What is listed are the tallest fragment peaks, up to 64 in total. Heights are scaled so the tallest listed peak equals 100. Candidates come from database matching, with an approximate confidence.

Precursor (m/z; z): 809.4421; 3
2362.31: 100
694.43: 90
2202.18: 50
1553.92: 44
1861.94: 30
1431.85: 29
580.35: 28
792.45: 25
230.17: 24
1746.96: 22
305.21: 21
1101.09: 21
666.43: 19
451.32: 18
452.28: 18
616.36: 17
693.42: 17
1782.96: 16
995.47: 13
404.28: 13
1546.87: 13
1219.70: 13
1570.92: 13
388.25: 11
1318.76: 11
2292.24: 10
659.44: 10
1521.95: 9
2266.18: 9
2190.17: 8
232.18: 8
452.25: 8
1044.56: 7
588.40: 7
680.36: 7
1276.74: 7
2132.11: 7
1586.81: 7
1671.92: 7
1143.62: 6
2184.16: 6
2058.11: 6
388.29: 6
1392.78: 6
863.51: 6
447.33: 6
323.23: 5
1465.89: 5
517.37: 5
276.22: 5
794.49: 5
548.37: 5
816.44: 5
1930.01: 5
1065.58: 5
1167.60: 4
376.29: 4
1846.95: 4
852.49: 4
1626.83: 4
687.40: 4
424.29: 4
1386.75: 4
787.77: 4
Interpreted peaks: {"y1": 451.32, "y4": 792.45, "y8": 1219.70, "y9": 1318.76, "y10": 1431.85, "y11": 1546.87, "y13": 1746.96, "b1": 452.25, "b3": 680.36, "b6": 995.47, "b14": 1846.95, "b3-CH4SO": 616.36, "b4-CH4SO": 687.40, "b5-CH4SO": 816.44, "b7-CH4SO": 1044.56, "b8-CH4SO": 1143.62, "b14-CH4SO": 1782.96, "tag ion": 305.21}
Ranked matches:
* (tmtpro)-M(ox)LDAEDIVGTLRPDEK(tmtpro) [0.99]
Modifications: a TMTpro tag on the N-terminus, oxidation on M1 and a TMTpro tag on K16; Molecular formula: C92[13C]14H178N22[15N]4O35S; Share of listed intensity explained: 26%; Backbone bonds with an ion: 9 of 15; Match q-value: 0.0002; Protein: Actinin alpha 4 (Actn4, E9Q2W9); Residues: 241-256; Precursor neutral mass: 2425.304 Da

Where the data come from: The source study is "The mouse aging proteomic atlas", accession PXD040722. Derived from Mus musculus. Sample details: strain: C57BL/6J; genotype: wild type; mixed in run: ages 6, 15, 24 and 30 months. The enzyme used for digestion was trypsin. Measured on Orbitrap Fusion Lumos.